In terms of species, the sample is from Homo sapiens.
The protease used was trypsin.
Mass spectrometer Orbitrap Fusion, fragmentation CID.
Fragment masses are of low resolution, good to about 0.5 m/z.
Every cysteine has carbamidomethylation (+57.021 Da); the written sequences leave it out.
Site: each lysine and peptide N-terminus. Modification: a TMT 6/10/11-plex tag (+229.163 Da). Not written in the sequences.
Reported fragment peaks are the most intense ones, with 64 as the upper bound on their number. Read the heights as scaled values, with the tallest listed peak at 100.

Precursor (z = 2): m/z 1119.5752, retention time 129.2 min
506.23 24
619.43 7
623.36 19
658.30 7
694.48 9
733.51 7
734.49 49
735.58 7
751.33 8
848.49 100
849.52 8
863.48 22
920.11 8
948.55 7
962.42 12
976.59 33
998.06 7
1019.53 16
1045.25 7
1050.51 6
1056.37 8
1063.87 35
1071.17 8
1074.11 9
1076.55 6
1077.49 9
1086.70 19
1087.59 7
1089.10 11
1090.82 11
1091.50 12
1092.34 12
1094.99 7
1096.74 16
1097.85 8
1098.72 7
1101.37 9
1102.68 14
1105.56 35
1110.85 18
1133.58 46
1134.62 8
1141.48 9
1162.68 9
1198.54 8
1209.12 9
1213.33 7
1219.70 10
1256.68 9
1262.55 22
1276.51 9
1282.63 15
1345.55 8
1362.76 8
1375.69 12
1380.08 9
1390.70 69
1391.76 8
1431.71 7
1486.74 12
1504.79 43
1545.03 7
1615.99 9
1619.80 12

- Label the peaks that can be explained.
  848.49 = y6 | 1390.70 = b11 | 734.49 = b4 | 1133.58 = y10 | 1504.79 = y13 | 1105.56 = b7 | 976.59 = b6 | 506.23 = b2 | 1262.55 = y11 | 863.48 = b5 | 623.36 = y3 | 1110.85 = p-H2O++ | 1019.53 = y8 | 962.42 = y7 | 1486.74 = y13-H2O | 1619.80 = y14 | 1375.69 = y12 | 1219.70 = b9 | 1162.68 = b8 | 694.48 = y4 | 1362.76 = a11 | 751.33 = y5 | 1391.76 = b11 iso1 | 849.52 = y6 iso1 | 735.58 = b4 iso1 | 619.43 = b3 | 733.51 = y5-H2O | 1076.55 = y9

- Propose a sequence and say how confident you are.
    LYLDELEGGGNPGASCK (0.99)